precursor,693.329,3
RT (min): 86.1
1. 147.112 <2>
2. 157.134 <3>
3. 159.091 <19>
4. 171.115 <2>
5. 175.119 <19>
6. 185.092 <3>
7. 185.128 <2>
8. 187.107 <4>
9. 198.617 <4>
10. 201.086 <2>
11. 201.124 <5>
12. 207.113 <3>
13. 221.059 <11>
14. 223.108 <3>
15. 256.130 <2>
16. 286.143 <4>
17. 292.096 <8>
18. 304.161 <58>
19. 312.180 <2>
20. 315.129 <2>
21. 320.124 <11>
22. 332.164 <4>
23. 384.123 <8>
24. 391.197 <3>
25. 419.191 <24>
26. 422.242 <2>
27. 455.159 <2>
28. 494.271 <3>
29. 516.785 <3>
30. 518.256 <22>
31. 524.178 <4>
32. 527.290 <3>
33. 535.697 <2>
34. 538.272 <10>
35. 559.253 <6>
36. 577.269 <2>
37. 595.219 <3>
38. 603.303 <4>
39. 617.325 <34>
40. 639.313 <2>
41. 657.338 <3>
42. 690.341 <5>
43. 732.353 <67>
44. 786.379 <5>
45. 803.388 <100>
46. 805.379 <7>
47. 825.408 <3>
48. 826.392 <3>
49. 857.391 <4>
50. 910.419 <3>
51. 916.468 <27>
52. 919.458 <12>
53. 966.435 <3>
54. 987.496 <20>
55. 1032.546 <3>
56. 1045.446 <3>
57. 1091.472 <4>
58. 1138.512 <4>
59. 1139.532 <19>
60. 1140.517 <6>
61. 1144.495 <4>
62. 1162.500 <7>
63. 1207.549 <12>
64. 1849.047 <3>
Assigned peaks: 175.12 y_1 | 304.16 y_2 | 419.19 y_3 | 518.26 y_4 | 617.33 y_5 | 732.35 y_6 | 803.39 y_7 | 916.47 y_8 | 987.50 y_9 | 1207.55 y_11 | 1091.47 b_10 | 1162.50 b_11 | 320.12 b_3-H2O | 690.34 b_7-H2O | 910.42 b_9-H2O | 1144.50 b_11-H2O | 223.11 a_2 | 157.13 int. AL-CO | 185.13 int. AL | 187.11 int. SV | 201.12 int. LS | 221.06 int. GM(+31.99) | 292.10 int. GM(+31.99)A | 384.12 int. YGM(+31.99) | 455.16 int. AYGM(+31.99)
Sequence: YSSVLSAYGM(+31.99)ALADVVDER - good
Monoisotopic mass: 2076.9674 Da
Cleavages seen: 10 of 18
Protein: 5-oxoprolinase (SMACR_03136, A0A8S8ZXX1)
Residues: 538-556
Species: Sordaria macrospora
Precursor neutral mass: 2076.965 Da

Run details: Organism: Sordaria macrospora. Recorded for this sample: strain: R19027 (wild type); genotype: wild type; genome: PRJNA391581; material: mycelium; time: 7 days; medium: BMM liquid medium; method: trypsin digestion, pH 8. Proteins were subjected to digestion with trypsin.